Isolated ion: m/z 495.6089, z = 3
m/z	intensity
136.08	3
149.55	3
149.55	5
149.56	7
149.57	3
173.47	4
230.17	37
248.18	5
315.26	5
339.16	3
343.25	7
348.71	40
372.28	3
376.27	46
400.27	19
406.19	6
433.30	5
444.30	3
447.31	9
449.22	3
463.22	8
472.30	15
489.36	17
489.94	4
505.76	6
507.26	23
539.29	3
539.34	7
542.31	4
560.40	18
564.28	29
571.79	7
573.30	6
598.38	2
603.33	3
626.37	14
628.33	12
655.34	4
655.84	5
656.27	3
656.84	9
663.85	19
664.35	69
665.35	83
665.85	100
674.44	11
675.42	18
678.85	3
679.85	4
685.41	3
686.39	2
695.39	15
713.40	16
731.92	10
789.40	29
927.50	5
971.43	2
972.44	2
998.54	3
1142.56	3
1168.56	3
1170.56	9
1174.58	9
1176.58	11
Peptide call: (+229.16)-IEMADNLAK(+229.16) plus a sodium ion in place of a proton (+21.982 Da), site not determined (confidence 90%)
Peak identities:
136.08	3	n/a
149.55	3	n/a
149.55	5	n/a
149.56	7	n/a
149.57	3	n/a
173.47	4	n/a
230.17	37	intact tag
248.18	5	n/a
315.26	5	a1
339.16	3	n/a
343.25	7	b1
348.71	40	n/a
372.28	3	n/a
376.27	46	y1
400.27	19	n/a
406.19	6	n/a
433.30	5	n/a
444.30	3	a2
447.31	9	y2
449.22	3	n/a
463.22	8	n/a
472.30	15	b2
489.36	17	n/a
489.94	4	p-NH3^3
505.76	6	n/a
507.26	23	y7^2
539.29	3	n/a
539.34	7	n/a
542.31	4	n/a
560.40	18	y3
564.28	29	n/a
571.79	7	y8^2
573.30	6	n/a
598.38	2	n/a
603.33	3	b3
626.37	14	n/a
628.33	12	n/a
655.34	4	n/a
655.84	5	n/a
656.27	3	n/a
656.84	9	n/a
663.85	19	n/a
664.35	69	n/a
665.35	83	n/a
665.85	100	n/a
674.44	11	y4
675.42	18	n/a
678.85	3	n/a
679.85	4	n/a
685.41	3	n/a
686.39	2	n/a
695.39	15	n/a
713.40	16	n/a
731.92	10	n/a
789.40	29	n/a
927.50	5	n/a
971.43	2	n/a
972.44	2	n/a
998.54	3	n/a
1142.56	3	y8
1168.56	3	n/a
1170.56	9	n/a
1174.58	9	n/a
1176.58	11	n/a

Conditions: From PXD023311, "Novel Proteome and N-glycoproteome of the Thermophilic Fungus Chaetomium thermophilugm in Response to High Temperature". The biological source of the sample is Thermochaetoides thermophila. The sample: strain: CGMCC 3.17990; material: mycelium; medium: CCM medium; time: 3 days growth; temperature: 30, 50 and 55 °C mixed in one TMT set; fraction: 17. Enzymatic digestion was performed using trypsin. Measured on Q Exactive Plus (HCD).